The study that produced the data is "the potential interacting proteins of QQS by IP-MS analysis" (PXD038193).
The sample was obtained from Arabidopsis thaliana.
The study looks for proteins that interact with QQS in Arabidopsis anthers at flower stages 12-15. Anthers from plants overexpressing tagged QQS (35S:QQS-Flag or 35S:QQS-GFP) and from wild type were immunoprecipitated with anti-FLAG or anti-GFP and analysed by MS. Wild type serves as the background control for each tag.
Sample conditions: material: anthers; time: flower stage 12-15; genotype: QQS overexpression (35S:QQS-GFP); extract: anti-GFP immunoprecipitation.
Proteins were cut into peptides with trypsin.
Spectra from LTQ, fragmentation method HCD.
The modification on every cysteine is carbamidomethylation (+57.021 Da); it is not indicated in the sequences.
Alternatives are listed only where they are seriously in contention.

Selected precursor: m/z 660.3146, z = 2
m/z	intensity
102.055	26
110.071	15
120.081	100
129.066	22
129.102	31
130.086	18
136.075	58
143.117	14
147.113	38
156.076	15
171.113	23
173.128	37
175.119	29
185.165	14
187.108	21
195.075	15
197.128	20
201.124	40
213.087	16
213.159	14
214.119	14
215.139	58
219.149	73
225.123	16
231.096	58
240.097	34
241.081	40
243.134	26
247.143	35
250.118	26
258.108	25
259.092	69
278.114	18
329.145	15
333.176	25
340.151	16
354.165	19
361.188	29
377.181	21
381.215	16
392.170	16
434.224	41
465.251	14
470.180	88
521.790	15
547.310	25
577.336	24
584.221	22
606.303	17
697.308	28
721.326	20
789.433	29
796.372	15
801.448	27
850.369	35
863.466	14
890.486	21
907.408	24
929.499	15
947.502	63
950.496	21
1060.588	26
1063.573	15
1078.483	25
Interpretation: FVNYVLNPCGH (very high, 99%)
Molecular formula: C60H86N16O16S | Mass error: +1.4 ppm | Matched intensity: 32% | Neutral mass: 1318.615 Da | Specificity: one end was not made by the enzyme | Stretches of unproven order: F1-V2, C9-G10
Fragment matches: {"110.071": "imm(H)", "120.081": "imm(F)", "136.075": "imm(Y)", "156.076": "y1", "219.149": "a2", "247.143": "b2", "361.188": "b3", "377.181": "int. VNY", "470.180": "y4", "584.221": "y5", "697.308": "y6", "796.372": "y7", "929.499": "b8-H2O", "947.502": "b8"}